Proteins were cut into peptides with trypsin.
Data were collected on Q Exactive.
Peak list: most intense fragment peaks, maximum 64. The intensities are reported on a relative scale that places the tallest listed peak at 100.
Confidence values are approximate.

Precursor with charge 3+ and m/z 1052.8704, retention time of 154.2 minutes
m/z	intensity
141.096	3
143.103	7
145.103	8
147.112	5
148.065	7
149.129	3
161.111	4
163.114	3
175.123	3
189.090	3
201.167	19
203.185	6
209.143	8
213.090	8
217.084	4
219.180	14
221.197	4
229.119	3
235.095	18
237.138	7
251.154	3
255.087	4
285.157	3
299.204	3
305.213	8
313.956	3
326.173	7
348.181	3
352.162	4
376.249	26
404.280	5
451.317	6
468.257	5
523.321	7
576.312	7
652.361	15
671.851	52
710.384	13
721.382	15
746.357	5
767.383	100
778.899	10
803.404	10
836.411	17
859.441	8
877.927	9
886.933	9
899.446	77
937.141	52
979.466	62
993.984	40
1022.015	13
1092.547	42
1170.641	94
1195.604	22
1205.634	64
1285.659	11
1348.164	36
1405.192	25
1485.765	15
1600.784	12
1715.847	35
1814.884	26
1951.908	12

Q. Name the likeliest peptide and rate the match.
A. [iTRAQ8plex]-AFEDPDIIHVDDTVDPVRDLEIISE
Match probability: 99%

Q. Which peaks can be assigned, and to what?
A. 217.084: y2-H2O, 229.119: int. DI, 235.095: y2, 305.213: cleaved tag, 348.181: y3, 352.162: int. HVD, 376.249: b1, 468.257: int. DPVR, 523.321: b2, 576.312: int. PDIIH, 652.361: b3, 671.851: b9^2, 710.384: int. PVRDLE, 721.382: b10^2, 767.383: b4, 778.899: b11^2, 836.411: b12^2, 877.927: b13-H2O^2, 886.933: b13^2, 899.446: y16-NH3^2, 979.466: b6, 993.984: b15^2, 1092.547: b7, 1170.641: y10, 1195.604: y21^2, 1205.634: b8, 1285.659: y11, 1405.192: b22^2, 1485.765: y13, 1600.784: y14, 1715.847: y15, 1814.884: y16